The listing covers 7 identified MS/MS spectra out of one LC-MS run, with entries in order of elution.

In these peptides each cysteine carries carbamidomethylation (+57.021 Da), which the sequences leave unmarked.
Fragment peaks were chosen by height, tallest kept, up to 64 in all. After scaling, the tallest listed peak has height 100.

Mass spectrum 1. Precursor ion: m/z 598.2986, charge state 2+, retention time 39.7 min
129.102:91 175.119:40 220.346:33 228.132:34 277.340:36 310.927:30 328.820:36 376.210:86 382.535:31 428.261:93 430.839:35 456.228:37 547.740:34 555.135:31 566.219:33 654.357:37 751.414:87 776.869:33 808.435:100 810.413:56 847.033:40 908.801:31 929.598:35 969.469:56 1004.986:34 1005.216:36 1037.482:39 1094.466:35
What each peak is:
m/z 175.119: y1
m/z 428.261: y4
m/z 654.357: y6
m/z 751.414: y7
m/z 376.210: y7^2
m/z 808.435: y8
m/z 228.132: b2
Best candidate: LNCGPPEPGVR (confidence 99%)
Mass error: +0.9 ppm
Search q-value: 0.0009
Protein: Hyaluronan and proteoglycan link protein 3 (Hapln3, Q80WM5)
Protein's organism: Mus musculus

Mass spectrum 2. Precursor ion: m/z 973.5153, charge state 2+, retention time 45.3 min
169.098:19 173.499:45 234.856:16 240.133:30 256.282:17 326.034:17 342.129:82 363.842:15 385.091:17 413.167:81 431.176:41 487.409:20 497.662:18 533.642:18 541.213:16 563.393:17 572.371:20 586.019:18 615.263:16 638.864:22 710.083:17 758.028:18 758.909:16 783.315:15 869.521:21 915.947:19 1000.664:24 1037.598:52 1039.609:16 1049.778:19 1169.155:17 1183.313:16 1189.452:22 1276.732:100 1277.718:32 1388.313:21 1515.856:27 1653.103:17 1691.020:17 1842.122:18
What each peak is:
m/z 572.371: y5
m/z 869.521: y8
m/z 1037.598: y10
m/z 1276.732: y13
m/z 638.864: y13^2
m/z 1515.856: y16
m/z 431.176: b4
m/z 342.129: b3-H2O
m/z 413.167: b4-H2O
m/z 169.098: int AP
m/z 240.133: int APA
Best candidate: (+42.01)-SETAPAAPAAPAPAEKTPVK (confidence 90%)
Mass error: +0.2 ppm
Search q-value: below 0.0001
Protein: Histone H1.4 (H1-4, P43274)
Protein's organism: Mus musculus

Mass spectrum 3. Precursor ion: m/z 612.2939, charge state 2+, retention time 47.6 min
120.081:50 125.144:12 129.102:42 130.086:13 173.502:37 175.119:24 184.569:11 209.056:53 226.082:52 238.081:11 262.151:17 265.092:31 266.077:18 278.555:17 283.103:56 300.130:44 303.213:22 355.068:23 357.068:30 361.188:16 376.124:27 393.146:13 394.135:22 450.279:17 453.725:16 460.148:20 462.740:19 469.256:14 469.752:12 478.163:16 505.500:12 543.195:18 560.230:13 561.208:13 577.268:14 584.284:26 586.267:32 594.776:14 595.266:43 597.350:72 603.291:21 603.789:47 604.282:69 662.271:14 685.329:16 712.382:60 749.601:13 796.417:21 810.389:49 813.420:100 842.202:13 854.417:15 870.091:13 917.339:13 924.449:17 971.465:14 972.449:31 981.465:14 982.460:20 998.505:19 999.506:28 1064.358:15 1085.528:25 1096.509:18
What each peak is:
m/z 303.213: y2
m/z 450.279: y3
m/z 597.350: y4
m/z 712.382: y5
m/z 813.420: y6
m/z 998.505: y8
m/z 226.082: b2
m/z 283.103: b3
m/z 129.102: y1-H2O
m/z 130.086: y1-NH3
m/z 924.449: y7-NH3
m/z 209.056: b2-NH3
m/z 265.092: b3-H2O
m/z 266.077: b3-NH3
m/z 394.135: b4-NH3
m/z 603.291: parent-H2O^2
m/z 300.130: int NGQ
m/z 120.081: F immonium
Best candidate: (-17.03)-QNGQTDFFRK (confidence 99%)
Mass error: +0.1 ppm
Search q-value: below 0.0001
Protein: Tenascin-R (Tnr, Q8BYI9)
Protein's organism: Mus musculus

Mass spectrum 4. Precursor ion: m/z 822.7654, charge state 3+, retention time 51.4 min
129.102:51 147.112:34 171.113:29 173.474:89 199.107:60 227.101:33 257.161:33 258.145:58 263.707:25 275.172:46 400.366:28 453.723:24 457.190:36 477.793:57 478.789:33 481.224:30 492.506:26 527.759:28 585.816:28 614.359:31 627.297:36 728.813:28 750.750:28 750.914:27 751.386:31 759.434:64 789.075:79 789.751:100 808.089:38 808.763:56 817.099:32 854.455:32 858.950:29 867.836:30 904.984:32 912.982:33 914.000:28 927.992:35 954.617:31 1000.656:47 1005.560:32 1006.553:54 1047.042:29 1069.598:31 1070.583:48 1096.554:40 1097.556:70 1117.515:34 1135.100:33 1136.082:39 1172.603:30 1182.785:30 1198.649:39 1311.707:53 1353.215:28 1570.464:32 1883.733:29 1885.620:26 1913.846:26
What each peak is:
m/z 147.112: y1
m/z 275.172: y2
m/z 614.359: y5
m/z 477.793: y8^2
m/z 1069.598: y9
m/z 1198.649: y10
m/z 1311.707: y11
m/z 912.982: y16^2
m/z 1005.560: y18^2
m/z 199.107: b2
m/z 457.190: b4
m/z 1096.554: b20^2
m/z 129.102: y1-H2O
m/z 257.161: y2-H2O
m/z 258.145: y2-NH3
m/z 171.113: a2
m/z 817.099: parent-NH3^3
Best candidate: TPEEGKQSQAVIEDARLPLEQK (confidence 90%)
Mass error: -0.7 ppm
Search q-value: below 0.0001
Protein: Ras GTPase-activating-like protein IQGAP2 (Iqgap2, Q3UQ44)
Protein's organism: Mus musculus

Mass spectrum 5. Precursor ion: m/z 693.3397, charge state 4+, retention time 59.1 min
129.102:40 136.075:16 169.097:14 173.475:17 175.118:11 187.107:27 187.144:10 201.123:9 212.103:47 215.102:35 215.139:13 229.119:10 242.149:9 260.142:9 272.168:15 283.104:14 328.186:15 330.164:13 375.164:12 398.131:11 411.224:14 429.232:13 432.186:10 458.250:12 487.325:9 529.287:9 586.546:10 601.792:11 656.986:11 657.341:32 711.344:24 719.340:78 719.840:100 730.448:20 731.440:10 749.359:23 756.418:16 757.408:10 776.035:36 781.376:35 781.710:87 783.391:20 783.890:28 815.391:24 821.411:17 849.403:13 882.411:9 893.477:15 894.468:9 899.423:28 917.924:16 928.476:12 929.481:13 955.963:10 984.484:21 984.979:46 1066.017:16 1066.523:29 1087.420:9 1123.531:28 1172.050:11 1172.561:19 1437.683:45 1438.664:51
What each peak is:
m/z 175.118: y1
m/z 272.168: y2
m/z 458.250: y3
m/z 529.287: y4
m/z 657.341: y5
m/z 756.418: y6
m/z 893.477: y7
m/z 1437.683: y12
m/z 719.340: y12^2
m/z 783.391: y13^2
m/z 899.423: y15^2
m/z 955.963: y16^2
m/z 984.484: y17^2
m/z 1066.017: y18^2
m/z 781.376: y20^3
m/z 215.102: b2
m/z 328.186: b3
m/z 429.232: b4
m/z 411.224: b4-H2O
m/z 187.107: a2
m/z 330.164: int DLT
m/z 375.164: int PNY
m/z 432.186: int PNYG
m/z 136.075: Y immonium
m/z 719.840: y12^2+i
m/z 781.710: y20^3+i
m/z 783.890: y13^2+i
m/z 984.979: y17^2+i
m/z 1066.523: y18^2+i
Best candidate: VDLTPNYGLTMKPGTCEHVQAWPR (confidence 99%)
Mass error: -2.5 ppm
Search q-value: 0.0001
Protein: Cytochrome P450 1A2 (Cyp1a2, P00186)
Protein's organism: Mus musculus

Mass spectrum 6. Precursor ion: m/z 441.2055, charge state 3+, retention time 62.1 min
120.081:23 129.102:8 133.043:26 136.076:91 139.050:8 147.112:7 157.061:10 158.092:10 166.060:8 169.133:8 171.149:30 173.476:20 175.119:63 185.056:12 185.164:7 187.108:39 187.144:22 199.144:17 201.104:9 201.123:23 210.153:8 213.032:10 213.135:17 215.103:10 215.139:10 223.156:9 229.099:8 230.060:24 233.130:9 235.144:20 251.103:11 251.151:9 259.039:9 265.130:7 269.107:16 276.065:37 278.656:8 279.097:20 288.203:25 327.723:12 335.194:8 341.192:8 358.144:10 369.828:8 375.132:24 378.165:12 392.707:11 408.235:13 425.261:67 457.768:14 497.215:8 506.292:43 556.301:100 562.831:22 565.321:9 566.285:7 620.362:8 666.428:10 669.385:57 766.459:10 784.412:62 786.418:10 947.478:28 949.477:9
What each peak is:
m/z 175.119: y1
m/z 288.203: y2
m/z 425.261: y3
m/z 213.135: y3^2
m/z 556.301: y4
m/z 278.656: y4^2
m/z 669.385: y5
m/z 335.194: y5^2
m/z 784.412: y6
m/z 392.707: y6^2
m/z 947.478: y7
m/z 276.065: b2
m/z 375.132: b3
m/z 158.092: y1-NH3
m/z 408.235: y3-NH3
m/z 133.043: a1
m/z 187.108: int DV-CO
m/z 215.103: int DV
m/z 223.156: int HL-CO
m/z 251.103: int YD-CO
m/z 251.151: int HL
m/z 269.107: int MH
m/z 279.097: int YD
m/z 378.165: int DVY
m/z 497.215: int DIMH
m/z 136.076: Y immonium
Best candidate: CDVYDIMHLR (confidence 99%)
Mass error: -0.6 ppm
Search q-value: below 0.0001
Protein: NADH dehydrogenase [ubiquinone] 1 alpha subcomplex subunit 9, mitochondrial (Ndufa9, Q9DC69)
Protein's organism: Mus musculus

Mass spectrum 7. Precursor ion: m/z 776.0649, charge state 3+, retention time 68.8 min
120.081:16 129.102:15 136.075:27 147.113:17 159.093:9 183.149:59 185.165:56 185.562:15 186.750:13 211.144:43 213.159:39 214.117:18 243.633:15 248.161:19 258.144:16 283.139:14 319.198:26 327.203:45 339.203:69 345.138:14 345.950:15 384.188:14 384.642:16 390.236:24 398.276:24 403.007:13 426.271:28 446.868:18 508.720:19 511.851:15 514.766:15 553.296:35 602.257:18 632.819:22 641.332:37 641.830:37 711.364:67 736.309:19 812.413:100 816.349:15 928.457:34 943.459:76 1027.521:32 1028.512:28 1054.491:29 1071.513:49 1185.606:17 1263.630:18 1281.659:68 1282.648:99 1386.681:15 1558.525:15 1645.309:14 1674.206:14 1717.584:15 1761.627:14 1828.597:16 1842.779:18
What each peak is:
m/z 147.113: y1
m/z 248.161: y2
m/z 319.198: y3
m/z 390.236: y4
m/z 553.296: y5
m/z 711.364: y7
m/z 812.413: y8
m/z 943.459: y9
m/z 1071.513: y10
m/z 1281.659: y12
m/z 641.332: y12^2
m/z 213.159: b2
m/z 327.203: b3
m/z 426.271: b4
m/z 129.102: y1-H2O
m/z 1054.491: y10-NH3
m/z 1263.630: y12-H2O
m/z 632.819: y12-NH3^2
m/z 928.457: b10-H2O
m/z 1027.521: b11-H2O
m/z 1028.512: b11-NH3
m/z 185.165: a2
m/z 398.276: a4
m/z 183.149: int PL-CO
m/z 211.144: int PL
m/z 214.117: int VN
m/z 258.144: int GTV
m/z 339.203: int PLQ
m/z 136.075: Y immonium
m/z 641.830: y12^2+i
Best candidate: LVNVSSMGGTVPLQMTSAYAATK (confidence 99%)
Mass error: +0.9 ppm
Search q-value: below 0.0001
Protein: Estradiol 17-beta-dehydrogenase 2 (Hsd17b2, P51658)
Protein's organism: Mus musculus

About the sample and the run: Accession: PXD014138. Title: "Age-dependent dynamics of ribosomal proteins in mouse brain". The biological material was derived from Mus musculus. The sample: strain: CD-1 IGS. For digestion, trypsin was used. Measurements were performed with Orbitrap Fusion as the instrument.